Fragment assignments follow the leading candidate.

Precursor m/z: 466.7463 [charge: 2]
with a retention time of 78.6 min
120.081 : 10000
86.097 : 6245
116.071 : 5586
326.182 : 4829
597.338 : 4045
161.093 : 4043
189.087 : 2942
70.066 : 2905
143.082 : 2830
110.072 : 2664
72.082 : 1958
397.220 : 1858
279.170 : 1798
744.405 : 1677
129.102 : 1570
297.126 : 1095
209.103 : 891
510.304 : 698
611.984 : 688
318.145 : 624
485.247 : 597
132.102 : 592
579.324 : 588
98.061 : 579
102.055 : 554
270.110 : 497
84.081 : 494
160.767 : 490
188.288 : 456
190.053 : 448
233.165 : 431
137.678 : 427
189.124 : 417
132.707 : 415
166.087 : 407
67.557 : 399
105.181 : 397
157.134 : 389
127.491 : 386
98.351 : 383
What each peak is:
  132.102 y1 +L
  189.124 y2 +G
  326.182 y3 +H
  397.220 y4 +A
  510.304 y5 +L
  597.338 y6 +S
  744.405 y7 +F
  189.087 b2 +ST
  579.324 y6-H2O
  318.145 b3-H2O
  161.093 a2
  209.103 int AH
  86.097 imm(L/I)
  110.072 imm(H)
  120.081 imm(F)
Likeliest peptide: STFSLAHGL, probability 99%
PTMs: none
Chemical formula: C42H65N11O13
Mass error: +1.8 ppm
Explained intensity: 62%
Cleavages seen: 7 of 8
Protein: Mucin-16 (MUC16, Q8WXI7)
Position in protein: 6651-6659
Residues whose order the peaks leave open: S1-T2

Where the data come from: The analysed material came from Homo sapiens. Experimental condition: material: ovarian tumor tissue; clinical group: high-grade serous ovarian carcinoma; extract: MHC class I immunoprecipitated peptides (W6/32). Enzyme: none (no digestion step). Note that the instrument was Q Exactive HF.